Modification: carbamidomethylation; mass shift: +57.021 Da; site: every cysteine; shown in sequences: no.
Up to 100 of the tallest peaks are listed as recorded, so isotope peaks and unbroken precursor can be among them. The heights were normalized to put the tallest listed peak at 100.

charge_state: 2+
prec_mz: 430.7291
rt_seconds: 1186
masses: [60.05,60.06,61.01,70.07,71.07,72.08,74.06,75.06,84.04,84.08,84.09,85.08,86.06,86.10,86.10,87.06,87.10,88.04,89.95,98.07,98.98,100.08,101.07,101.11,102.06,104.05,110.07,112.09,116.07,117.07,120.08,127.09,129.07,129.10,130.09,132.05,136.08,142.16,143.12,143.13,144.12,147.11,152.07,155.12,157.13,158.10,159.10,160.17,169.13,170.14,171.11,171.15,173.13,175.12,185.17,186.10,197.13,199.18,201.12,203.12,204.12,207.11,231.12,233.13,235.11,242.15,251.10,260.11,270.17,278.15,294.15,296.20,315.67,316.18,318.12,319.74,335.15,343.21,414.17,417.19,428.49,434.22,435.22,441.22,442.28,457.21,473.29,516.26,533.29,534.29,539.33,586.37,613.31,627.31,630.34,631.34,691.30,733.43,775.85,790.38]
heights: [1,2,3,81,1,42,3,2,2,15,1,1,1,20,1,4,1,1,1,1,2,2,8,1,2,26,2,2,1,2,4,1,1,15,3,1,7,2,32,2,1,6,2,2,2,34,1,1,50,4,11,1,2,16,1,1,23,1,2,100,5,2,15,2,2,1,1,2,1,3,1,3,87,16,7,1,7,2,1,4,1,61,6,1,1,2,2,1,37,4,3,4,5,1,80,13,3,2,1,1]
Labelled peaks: 70.07 imm(P), 71.07 imm(P) iso1, 72.08 imm(V), 104.05 imm(M), 112.09 imm(R-NH3), 169.13 VP-CO internal, 170.14 VP-CO internal iso1, 175.12 y1+, 197.13 VP internal, 203.12 a2+, 204.12 a2+ iso1, 231.12 b2+, 260.11 VC internal, 296.20 VPV internal, 315.67 y5++, 316.18 y5++ iso1, 318.12 y2-NH3+, 335.15 y2+, 417.19 y3-NH3+, 434.22 y3+, 435.22 y3+ iso1, 516.26 y4-NH3+, 533.29 y4+, 534.29 y4+ iso1, 613.31 y5-NH3+, 630.34 y5+, 631.34 y5+ iso1
Proposed peptide: MVPVVCR [99%]
Modifications: only the fixed ones
Chemical formula: C36H65N11O9S2
Monoisotopic mass: 859.4408 Da
Error: +3.3 ppm
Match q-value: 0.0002
Protein: Large ribosomal subunit protein uL2 (rplB, B0MGU0)
Species: Anaerostipes caccae

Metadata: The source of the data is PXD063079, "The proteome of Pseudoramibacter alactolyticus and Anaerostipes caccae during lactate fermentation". Species listed for the study: Anaerostipes caccae and Pseudoramibacter alactolyticus. Sample details: material: cells; time: mid-exponential phase. enzyme=trypsin. The spectra come from Q Exactive, and fragmentation was by HCD.